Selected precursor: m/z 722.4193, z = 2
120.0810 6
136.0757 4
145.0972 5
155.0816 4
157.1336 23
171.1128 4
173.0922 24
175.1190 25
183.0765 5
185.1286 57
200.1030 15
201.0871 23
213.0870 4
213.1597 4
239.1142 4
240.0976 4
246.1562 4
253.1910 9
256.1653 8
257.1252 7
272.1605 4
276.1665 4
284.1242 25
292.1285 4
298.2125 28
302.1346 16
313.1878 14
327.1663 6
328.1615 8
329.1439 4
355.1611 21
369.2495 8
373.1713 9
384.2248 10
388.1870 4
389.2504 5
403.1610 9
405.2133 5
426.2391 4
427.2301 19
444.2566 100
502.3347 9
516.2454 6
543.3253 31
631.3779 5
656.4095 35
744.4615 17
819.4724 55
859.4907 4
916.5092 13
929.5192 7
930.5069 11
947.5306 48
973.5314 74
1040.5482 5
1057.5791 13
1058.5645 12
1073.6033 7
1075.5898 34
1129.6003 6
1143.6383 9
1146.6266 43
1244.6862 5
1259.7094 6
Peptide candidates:
1) LAIAQQYLVPTAR | 99%
Calculated monoisotopic mass: 1442.8245 Da; Precursor mass error: -0.3 ppm; Matched intensity: 68%; Precursor neutral mass: 1442.824 Da
Marked peaks:
* 136.0757 = Y immonium
* 145.0972 = internal TA-CO
* 155.0816 = internal TA-H2O
* 157.1336 = a2
* 173.0922 = internal TA
* 175.1190 = y1
* 185.1286 = b2
* 200.1030 = internal AQ
* 213.1597 = internal LV
* 246.1562 = y2
* 256.1653 = internal AIA
* 257.1252 = internal QQ
* 292.1285 = internal QY
* 298.2125 = b3
* 313.1878 = internal IAQ
* 328.1615 = internal AQQ
* 369.2495 = b4
* 384.2248 = internal AIAQ
* 405.2133 = internal QYL
* 427.2301 = y4-NH3
* 444.2566 = y4
* 543.3253 = y5
* 656.4095 = y6
* 819.4724 = y7
* 929.5192 = y8-H2O
* 930.5069 = y8-NH3
* 947.5306 = y8
* 1057.5791 = y9-H2O
* 1058.5645 = y9-NH3
* 1075.5898 = y9
* 1129.6003 = y10-NH3
* 1146.6266 = y10
* 1259.7094 = y11

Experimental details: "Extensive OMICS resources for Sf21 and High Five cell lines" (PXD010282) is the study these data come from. The study's record names Spodoptera frugiperda and Trichoplusia ni. The digest was prepared with trypsin. Fragments with a clear isotope pattern were recalculated as singly charged ions.